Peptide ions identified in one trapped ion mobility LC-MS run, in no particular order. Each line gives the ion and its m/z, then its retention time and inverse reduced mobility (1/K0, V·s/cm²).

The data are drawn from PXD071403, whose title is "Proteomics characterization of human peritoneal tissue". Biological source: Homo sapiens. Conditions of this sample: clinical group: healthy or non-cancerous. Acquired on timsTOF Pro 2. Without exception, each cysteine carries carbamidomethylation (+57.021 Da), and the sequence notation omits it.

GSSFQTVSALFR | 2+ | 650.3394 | 64.2 min | 0.919
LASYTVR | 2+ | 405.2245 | 18.1 min | 0.680
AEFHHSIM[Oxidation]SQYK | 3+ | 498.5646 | 9.0 min | 0.750
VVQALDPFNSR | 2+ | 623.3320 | 46.3 min | 0.893